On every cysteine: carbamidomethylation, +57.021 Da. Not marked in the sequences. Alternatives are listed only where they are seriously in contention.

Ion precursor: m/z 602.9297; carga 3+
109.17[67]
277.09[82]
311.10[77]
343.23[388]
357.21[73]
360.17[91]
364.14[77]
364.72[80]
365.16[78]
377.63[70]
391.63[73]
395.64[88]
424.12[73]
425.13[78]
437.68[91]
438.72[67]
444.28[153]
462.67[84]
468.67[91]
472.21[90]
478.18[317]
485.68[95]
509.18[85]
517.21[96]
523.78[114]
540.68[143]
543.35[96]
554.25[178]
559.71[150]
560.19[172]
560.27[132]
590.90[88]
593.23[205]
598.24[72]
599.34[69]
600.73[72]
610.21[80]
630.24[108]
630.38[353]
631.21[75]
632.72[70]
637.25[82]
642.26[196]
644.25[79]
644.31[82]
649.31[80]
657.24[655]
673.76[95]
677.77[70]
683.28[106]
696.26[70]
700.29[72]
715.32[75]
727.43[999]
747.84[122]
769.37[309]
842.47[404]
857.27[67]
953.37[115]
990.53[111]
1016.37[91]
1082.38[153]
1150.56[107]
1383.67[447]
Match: M(ox)M(ox)EPHCFDPSVTPVK, 99%
Chemical formula: C77H119N19O25S3
Calculated mass: 1805.7787 Da
Cleavages seen: 7 of 14
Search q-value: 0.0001
Precursor neutral mass: 1805.767 Da
Peaks accounted for: 343.23 y3; 424.12 b3; 444.28 y4; 540.68 b8++; 543.35 y5; 560.19 HCFD internal; 630.38 y6; 632.72 b10++; 657.24 PHCFD internal; 727.43 y7; 747.84 y13-H2O++; 842.47 y8; 1383.67 y12

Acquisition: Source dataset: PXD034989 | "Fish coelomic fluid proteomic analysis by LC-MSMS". The protein sample was treated with trypsin for digestion. Instrument for these spectra: timsTOF Pro.